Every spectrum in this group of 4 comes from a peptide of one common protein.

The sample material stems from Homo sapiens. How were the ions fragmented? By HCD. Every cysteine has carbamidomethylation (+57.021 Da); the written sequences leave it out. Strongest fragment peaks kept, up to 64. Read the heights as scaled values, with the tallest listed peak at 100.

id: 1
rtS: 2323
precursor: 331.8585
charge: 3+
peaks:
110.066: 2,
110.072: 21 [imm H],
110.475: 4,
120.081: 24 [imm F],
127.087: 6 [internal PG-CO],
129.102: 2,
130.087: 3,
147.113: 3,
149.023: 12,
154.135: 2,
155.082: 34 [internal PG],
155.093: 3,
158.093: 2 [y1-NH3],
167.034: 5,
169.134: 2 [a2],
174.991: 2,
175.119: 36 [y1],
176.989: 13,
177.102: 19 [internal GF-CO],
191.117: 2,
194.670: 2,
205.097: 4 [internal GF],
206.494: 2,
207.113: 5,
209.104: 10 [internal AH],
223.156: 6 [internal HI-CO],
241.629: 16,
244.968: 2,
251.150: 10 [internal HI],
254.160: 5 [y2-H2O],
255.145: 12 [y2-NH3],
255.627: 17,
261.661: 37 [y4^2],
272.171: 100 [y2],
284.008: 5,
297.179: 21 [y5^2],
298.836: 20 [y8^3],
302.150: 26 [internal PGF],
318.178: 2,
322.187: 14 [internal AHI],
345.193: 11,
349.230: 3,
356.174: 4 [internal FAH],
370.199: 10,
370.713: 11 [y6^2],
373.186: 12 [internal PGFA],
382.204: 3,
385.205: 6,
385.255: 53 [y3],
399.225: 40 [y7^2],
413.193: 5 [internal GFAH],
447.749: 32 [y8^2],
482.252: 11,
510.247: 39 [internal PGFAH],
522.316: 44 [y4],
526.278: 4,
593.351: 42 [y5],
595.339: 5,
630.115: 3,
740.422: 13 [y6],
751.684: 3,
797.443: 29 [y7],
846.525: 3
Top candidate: VPGFAHIPR [firm, 99%]

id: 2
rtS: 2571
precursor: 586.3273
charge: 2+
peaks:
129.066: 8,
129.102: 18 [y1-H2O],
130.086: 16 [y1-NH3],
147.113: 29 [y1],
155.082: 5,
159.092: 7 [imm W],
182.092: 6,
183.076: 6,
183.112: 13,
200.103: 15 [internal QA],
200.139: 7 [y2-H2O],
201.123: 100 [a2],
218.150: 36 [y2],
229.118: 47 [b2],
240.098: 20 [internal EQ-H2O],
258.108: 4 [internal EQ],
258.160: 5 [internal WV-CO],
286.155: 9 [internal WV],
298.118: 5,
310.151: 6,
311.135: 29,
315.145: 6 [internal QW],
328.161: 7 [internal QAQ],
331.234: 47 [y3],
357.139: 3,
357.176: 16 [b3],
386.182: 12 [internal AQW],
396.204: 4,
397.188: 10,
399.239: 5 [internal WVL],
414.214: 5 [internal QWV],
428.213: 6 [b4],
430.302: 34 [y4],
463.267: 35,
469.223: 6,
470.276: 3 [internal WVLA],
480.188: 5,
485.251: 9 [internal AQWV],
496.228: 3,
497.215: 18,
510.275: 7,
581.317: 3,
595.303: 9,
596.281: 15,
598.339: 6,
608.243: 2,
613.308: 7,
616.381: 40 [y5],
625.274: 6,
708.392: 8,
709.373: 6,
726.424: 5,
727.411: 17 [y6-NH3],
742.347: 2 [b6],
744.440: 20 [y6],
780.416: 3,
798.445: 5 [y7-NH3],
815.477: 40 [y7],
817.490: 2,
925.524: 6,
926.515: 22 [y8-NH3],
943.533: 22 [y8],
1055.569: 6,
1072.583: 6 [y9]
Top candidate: VEQAQWVLAK [firm, 99%]

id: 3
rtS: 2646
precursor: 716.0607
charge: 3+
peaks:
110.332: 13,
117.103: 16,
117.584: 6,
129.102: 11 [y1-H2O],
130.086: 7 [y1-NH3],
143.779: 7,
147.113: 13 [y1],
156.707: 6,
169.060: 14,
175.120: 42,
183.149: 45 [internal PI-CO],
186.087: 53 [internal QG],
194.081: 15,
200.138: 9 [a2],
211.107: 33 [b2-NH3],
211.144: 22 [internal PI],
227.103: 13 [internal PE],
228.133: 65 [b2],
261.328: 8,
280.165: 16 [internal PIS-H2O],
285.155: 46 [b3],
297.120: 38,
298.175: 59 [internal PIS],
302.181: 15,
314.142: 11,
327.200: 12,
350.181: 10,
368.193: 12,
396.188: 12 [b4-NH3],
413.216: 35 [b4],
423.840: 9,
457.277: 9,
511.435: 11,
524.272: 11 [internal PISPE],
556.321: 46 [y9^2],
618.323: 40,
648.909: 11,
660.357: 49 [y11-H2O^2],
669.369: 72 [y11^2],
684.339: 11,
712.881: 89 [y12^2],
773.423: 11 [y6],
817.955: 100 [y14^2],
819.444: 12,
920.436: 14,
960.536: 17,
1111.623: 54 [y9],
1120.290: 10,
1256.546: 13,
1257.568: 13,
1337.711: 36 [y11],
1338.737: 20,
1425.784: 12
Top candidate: VQGQVPISPEPLQRPEMLK [firm, 99%]

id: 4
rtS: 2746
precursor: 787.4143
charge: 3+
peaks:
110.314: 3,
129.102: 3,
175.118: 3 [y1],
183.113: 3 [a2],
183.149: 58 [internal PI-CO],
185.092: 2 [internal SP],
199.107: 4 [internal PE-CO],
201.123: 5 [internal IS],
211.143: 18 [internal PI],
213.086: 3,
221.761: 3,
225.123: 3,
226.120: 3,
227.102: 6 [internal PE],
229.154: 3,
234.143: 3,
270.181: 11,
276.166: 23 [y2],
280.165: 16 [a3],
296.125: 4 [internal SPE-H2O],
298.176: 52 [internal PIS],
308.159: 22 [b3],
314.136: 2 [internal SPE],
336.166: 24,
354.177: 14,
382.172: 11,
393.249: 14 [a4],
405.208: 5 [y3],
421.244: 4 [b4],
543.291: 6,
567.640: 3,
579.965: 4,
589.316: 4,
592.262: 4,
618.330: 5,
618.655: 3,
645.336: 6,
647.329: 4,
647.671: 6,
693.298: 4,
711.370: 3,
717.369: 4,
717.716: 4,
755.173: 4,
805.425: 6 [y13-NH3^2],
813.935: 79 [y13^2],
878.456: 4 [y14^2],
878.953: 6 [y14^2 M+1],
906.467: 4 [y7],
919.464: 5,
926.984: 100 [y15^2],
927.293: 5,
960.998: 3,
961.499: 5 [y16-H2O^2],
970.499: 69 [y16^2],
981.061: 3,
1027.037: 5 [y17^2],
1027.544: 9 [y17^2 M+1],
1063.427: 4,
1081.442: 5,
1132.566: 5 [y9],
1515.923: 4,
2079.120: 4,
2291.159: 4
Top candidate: [-17.0265]-QVPISPEPLQRPEMLKEETR [firm, 98%]

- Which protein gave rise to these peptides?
  CUE domain-containing protein 2 (CUEDC2, Q9H467).

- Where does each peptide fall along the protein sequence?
  VPGFAHIPR (65-73), VQGQVPISPEPLQRPEMLK (103-121), QVPISPEPLQRPEMLKEETR (106-125), VEQAQWVLAK (161-170).

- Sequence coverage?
  15%, that is 42 of 287 residues.